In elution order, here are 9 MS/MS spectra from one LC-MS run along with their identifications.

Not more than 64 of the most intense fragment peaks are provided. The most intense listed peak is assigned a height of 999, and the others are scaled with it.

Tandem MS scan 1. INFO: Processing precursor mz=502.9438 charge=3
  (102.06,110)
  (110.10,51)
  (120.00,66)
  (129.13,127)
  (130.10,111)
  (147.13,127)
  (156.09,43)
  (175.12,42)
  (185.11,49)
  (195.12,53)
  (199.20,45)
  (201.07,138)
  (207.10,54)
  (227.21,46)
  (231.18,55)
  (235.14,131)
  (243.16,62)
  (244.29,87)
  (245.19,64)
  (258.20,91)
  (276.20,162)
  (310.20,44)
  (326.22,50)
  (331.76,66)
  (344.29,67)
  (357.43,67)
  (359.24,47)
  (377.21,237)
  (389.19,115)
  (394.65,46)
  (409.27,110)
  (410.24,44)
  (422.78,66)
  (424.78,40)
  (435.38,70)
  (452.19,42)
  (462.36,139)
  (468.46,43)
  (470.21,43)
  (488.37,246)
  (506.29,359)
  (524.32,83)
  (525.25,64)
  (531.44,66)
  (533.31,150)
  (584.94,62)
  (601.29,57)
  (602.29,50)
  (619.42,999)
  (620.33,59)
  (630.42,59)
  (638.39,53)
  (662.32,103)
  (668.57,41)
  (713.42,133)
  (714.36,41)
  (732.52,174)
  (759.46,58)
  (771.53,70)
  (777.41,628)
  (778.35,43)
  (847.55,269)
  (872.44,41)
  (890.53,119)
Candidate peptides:
- KVDPPTPAVAASEPK, probability 90%
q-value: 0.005
Marked peaks: 147.13 (y1); 129.13 (y1-H2O); 244.29 (y2); 524.32 (b11^2); 435.38 (y9^2); 531.44 (y5); 638.39 (b6); 326.22 (b3-NH3)

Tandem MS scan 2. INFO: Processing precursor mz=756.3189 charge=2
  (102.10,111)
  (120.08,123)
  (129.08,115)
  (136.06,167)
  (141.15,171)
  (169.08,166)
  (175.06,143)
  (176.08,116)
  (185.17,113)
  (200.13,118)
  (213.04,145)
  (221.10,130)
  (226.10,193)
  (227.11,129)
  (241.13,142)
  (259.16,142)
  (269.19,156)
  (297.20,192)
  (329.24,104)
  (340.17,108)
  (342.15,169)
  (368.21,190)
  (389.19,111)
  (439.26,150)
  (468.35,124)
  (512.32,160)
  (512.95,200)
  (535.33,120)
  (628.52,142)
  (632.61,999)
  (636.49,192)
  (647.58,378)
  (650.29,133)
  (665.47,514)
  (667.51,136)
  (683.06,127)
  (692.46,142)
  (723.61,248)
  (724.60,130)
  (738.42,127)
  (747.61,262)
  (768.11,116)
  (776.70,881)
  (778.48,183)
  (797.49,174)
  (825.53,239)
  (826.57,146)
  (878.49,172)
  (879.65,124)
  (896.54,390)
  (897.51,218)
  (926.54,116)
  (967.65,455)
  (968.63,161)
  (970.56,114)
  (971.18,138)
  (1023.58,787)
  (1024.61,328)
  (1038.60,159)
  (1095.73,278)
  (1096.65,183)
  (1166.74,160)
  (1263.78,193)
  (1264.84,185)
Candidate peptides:
- ETEEPEFDSAAMR, probability 99%
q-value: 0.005
Marked peaks: 1023.58 (y9); 1024.61 (y9 iso1); 747.61 (p-H2O^2); 797.49 (y7); 342.15 (b3-H2O); 512.32 (y9^2); 213.04 (b2-H2O); 175.06 (y1); 650.29 (y6); 120.08 (imm(F)); 535.33 (y5); 926.54 (y8); 102.10 (a1)

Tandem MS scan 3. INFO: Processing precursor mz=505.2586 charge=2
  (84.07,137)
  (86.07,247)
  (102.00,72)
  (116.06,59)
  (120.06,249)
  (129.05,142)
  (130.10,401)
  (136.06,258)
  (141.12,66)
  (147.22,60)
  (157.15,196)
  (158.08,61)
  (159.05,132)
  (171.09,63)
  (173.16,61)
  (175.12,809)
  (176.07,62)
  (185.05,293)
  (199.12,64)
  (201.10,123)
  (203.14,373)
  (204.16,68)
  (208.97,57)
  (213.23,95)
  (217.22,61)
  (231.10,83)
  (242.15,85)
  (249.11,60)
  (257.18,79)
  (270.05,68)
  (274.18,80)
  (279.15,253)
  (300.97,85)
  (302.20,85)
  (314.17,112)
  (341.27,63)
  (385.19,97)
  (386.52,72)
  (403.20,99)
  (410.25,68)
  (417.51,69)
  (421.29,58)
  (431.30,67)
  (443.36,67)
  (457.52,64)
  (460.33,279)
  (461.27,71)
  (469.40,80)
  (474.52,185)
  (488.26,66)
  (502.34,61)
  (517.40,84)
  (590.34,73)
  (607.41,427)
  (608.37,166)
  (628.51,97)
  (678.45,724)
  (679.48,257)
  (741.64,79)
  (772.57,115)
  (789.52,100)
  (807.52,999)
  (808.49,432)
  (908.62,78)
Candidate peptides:
- TTEAFWVR, probability 99%
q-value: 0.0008
Marked peaks: 807.52 (y6); 175.12 (y1 or a2); 678.45 (y5); 808.49 (y6 iso1); 607.41 (y4); 203.14 (b2); 185.05 (b2-H2O); 460.33 (y3); 679.48 (y5 iso1); 120.06 (imm(F)); 157.15 (y1-H2O); 608.37 (y4 iso1); 159.05 (imm(W)); 314.17 (b3-H2O); 789.52 (y6-H2O); 403.20 (b4); 385.19 (b4-H2O); 274.18 (y2); 257.18 (y2-NH3); 908.62 (y7); 590.34 (y4-NH3); 461.27 (y3 iso1); 443.36 (y3-NH3)

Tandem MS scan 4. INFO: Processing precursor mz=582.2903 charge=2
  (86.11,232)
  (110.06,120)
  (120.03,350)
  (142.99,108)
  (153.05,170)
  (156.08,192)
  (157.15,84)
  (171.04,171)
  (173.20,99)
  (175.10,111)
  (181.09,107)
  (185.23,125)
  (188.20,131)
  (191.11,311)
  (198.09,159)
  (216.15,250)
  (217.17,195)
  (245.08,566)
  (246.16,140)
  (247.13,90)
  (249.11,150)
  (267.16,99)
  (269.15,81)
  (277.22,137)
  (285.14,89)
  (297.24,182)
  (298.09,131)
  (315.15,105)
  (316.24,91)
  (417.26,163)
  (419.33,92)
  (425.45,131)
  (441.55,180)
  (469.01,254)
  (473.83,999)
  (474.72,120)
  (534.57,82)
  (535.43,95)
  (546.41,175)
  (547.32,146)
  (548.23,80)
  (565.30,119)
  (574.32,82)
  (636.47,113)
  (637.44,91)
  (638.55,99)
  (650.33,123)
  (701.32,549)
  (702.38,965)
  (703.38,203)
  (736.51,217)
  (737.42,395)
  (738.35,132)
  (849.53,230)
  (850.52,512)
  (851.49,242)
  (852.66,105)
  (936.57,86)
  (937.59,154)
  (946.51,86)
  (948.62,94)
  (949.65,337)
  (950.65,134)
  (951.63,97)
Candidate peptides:
- NTVISDDLMR, probability 90%
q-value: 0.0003
Marked peaks: 216.15 (b2); 86.11 (imm(L/I)); 849.53 (y7); 736.51 (y6); 297.24 (b3-H2O); 198.09 (b2-H2O); 188.20 (a2); 425.45 (y7^2); 175.10 (y1); 315.15 (b3); 948.62 (y8); 419.33 (y3)

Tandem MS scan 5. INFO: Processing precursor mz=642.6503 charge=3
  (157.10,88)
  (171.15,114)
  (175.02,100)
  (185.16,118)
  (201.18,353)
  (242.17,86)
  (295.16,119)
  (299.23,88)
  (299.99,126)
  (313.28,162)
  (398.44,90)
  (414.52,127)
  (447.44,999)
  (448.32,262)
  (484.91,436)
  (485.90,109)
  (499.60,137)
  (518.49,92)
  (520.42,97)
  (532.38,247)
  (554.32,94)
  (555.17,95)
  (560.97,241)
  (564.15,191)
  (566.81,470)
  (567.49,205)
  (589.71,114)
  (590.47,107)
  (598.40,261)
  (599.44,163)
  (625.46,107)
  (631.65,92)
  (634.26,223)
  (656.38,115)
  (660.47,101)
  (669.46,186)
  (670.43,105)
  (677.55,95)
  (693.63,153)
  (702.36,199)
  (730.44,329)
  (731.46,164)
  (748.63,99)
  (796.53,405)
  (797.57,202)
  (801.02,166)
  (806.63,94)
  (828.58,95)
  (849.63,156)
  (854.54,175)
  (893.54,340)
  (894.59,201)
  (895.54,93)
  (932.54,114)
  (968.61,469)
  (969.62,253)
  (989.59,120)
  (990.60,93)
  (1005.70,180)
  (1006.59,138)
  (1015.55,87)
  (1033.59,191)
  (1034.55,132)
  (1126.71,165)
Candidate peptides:
- DLPSQTSASAPSDHPLFR, probability 99%
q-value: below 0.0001
Marked peaks: 566.81 (y16^3); 968.61 (y8); 484.91 (y8^2); 201.18 (a2); 969.62 (y8 iso1); 532.38 (y4); 564.15 (y10^2); 669.46 (y5); 854.54 (y7-NH3); 801.02 (y15^2); 1126.71 (y10); 849.63 (y16^2); 693.63 (y13^2); 625.46 (b6-NH3); 670.43 (y5 iso1); 175.02 (y1); 520.42 (y9^2); 157.10 (y1-H2O)

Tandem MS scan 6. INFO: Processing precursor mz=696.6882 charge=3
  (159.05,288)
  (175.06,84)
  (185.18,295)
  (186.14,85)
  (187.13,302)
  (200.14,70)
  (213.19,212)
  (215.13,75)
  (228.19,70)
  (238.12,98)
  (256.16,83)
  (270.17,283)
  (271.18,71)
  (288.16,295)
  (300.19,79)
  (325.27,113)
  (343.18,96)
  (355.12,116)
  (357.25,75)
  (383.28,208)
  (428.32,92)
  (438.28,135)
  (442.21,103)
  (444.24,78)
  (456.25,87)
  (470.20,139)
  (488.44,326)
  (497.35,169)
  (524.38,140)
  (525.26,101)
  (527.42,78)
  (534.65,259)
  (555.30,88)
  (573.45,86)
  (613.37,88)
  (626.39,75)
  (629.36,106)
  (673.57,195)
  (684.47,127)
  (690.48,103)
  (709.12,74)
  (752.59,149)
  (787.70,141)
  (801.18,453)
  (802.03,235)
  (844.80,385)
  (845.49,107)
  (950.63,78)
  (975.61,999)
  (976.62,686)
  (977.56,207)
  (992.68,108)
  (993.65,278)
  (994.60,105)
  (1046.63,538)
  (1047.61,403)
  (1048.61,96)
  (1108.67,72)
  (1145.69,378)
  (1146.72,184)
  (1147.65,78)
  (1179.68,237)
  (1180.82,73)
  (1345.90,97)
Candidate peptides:
- DATLSPSASLVAPGHAFAYGR, probability 99%
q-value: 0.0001
Marked peaks: 975.61 (y9); 976.62 (y9 iso1); 1046.63 (y10); 801.18 (y16^2); 1047.61 (y10 iso1); 844.80 (y17^2); 1145.69 (y11); 488.44 (b5 or y9^2); 187.13 (b2); 288.16 (b3); 270.17 (b3-H2O); 534.65 (y16^3); 383.28 (b4-H2O); 673.57 (y13^2); 1146.72 (y11 iso1); 752.59 (y15^2); 684.47 (y6); 1345.90 (y13); 613.37 (y5); 573.45 (y11^2); 215.13 (y2-NH3); 709.12 (y14^2)

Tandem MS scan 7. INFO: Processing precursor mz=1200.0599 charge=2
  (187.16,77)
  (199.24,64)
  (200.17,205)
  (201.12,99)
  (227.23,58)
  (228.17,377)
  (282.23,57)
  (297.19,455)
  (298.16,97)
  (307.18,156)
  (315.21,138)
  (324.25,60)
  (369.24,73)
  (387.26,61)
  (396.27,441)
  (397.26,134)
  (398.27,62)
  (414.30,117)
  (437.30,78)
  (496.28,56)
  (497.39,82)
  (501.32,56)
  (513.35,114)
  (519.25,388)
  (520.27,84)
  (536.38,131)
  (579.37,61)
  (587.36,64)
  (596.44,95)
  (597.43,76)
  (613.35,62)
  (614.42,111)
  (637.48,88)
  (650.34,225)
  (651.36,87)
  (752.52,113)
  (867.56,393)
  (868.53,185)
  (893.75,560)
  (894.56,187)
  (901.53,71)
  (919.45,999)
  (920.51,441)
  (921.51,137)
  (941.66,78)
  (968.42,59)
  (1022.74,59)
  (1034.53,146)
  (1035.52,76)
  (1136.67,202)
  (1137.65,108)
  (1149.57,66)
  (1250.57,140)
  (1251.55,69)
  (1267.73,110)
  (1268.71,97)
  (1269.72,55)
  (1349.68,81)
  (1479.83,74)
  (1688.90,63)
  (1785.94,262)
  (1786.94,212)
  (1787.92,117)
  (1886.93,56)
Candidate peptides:
- NLSVVTPPELVTDDPGDMPDC(+57.02)K, probability 99%
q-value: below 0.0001
Marked peaks: 919.45 (y8); 893.75 (y16^2); 297.19 (b3-H2O); 396.27 (b4-H2O); 920.51 (y8 iso1); 519.25 (y4); 228.17 (b2); 1785.94 (y16); 650.34 (y5); 1786.94 (y16 iso1); 200.17 (a2); 307.18 (y2); 1034.53 (y9); 1250.57 (y11); 315.21 (b3); 414.30 (b4); 513.35 (b5); 614.42 (b6); 596.44 (b6-H2O); 651.36 (y5 iso1); 520.27 (y4 iso1); 1349.68 (y12); 1035.52 (y9 iso1); 901.53 (y8-H2O); 1251.55 (y11 iso1); 1149.57 (y10); 1688.90 (y15); 1022.74 (a10); 501.32 (y4-H2O); 496.28 (b5-NH3); 1886.93 (y17)

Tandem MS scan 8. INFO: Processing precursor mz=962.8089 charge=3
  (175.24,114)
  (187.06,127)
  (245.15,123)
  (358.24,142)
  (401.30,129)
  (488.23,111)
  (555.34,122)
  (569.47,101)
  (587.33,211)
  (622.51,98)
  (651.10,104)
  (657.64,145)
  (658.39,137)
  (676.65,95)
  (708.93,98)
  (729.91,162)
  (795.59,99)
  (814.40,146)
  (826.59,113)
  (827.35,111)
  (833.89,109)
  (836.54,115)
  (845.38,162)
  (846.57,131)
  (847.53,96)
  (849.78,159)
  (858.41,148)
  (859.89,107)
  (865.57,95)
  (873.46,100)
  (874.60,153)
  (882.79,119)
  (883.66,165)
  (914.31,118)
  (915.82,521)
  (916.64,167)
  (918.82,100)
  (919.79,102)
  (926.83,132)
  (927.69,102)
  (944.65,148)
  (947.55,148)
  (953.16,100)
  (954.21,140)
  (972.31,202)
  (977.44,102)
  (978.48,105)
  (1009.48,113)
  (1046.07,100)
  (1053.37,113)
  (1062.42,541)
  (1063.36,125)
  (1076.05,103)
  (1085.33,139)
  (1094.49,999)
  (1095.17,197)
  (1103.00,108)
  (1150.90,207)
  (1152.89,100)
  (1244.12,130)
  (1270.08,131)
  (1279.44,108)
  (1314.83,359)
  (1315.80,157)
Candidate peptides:
- DAVDGELPM(+15.99)LPGM(+15.99)TLPDEVTEDKILR, probability 90%
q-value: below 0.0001
Marked peaks: 1094.49 (y19^2); 915.82 (y16^2); 1314.83 (y11); 587.33 (b6); 1150.90 (y20^2); 972.31 (y17^2); 1315.80 (y11 iso1); 874.60 (y7); 944.65 (b9); 401.30 (y3 or b4); 187.06 (b2); 175.24 (y1); 826.59 (b16-H2O^2)

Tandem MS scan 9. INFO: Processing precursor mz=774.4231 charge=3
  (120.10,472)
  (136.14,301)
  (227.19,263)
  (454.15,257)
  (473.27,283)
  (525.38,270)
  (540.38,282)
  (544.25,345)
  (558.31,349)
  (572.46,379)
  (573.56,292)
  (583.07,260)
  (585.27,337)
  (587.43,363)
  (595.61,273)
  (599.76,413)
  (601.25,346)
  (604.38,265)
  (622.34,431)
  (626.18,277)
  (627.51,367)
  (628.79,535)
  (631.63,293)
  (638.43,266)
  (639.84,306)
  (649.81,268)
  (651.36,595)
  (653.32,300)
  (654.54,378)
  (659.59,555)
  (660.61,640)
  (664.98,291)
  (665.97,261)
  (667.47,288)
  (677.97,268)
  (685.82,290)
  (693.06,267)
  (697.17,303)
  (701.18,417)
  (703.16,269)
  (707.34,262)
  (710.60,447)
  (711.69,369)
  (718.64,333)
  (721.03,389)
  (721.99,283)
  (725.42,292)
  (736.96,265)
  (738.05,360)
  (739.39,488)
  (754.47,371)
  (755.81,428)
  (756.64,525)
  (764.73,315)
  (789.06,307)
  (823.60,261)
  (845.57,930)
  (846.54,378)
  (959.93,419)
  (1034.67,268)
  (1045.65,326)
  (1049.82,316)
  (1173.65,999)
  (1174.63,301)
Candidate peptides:
- LAYYVNVLLVQSLADTTANPR, probability 90%
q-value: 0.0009
Marked peaks: 1173.65 (y11); 845.57 (y8); 659.59 (y6); 739.39 (b13^2); 846.54 (y8 iso1); 587.43 (y11^2); 558.31 (y5); 1045.65 (y10); 1049.82 (b9); 1174.63 (y11 iso1); 136.14 (imm(Y)); 540.38 (y5-H2O); 525.38 (b9^2); 707.34 (b6-NH3); 823.60 (b7)

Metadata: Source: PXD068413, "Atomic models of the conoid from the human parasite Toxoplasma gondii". Sample source (organism): Toxoplasma gondii. Cryo-EM structures of the Toxoplasma gondii conoid complexes were determined and conoid proteins identified. Proteomics of isolated conoid preparations (gel-separated, pooled sections) supported protein identification; a single run is deposited. enzyme=trypsin. Instrument: Orbitrap Eclipse. Fragment tolerance: 0.5 m/z.